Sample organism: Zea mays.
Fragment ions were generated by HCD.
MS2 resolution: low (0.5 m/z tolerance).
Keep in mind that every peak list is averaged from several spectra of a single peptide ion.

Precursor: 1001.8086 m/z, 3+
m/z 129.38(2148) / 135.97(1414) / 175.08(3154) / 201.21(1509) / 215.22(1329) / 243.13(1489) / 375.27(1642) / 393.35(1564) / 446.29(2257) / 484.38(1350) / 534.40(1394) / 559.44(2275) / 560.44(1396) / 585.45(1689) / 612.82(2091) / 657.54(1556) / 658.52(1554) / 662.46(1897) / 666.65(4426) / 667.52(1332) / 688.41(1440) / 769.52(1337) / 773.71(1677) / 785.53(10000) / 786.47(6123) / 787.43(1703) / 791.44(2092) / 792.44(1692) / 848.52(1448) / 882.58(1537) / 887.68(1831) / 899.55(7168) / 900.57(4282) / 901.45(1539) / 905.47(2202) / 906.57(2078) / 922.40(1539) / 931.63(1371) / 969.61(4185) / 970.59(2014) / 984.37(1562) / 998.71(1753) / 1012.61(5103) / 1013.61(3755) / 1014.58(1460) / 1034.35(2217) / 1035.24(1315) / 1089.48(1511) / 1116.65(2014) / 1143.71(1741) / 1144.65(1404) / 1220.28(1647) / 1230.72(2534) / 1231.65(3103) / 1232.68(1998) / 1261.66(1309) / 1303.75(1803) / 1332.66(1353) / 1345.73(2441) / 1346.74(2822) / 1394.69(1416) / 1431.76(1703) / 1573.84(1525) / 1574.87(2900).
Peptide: YRDVGAEGGPSGNAVDLDSMLNPELAAER
Assignment confidence: confident
PTMs: none
Chemical formula: C125H199N37O47S
Explained intensity: 55%
Order not fixed by the main ion series: Y1-V4, G5-A6, P10-S11, G12-A14, A27-E28
Labelled peaks: 175.08 is y1, 375.27 is y3, 393.35 is y7++, 446.29 is y4, 534.40 is b4, 559.44 is y5, 657.54 is b14-H2O++, 662.46 is b6, 666.65 is b14++, 688.41 is y6, 773.71 is b16++, 785.53 is y7, 786.47 is y7 13C, 791.44 is b7, 848.52 is b8, 882.58 is y8-NH3, 887.68 is b18++, 899.55 is y8, 900.57 is y8 13C, 905.47 is b9, 1012.61 is y9, 1013.61 is y9 13C, 1089.48 is b11, 1143.71 is y10, 1144.65 is y10 13C, 1230.72 is y11, 1345.73 is y12, 1573.84 is y14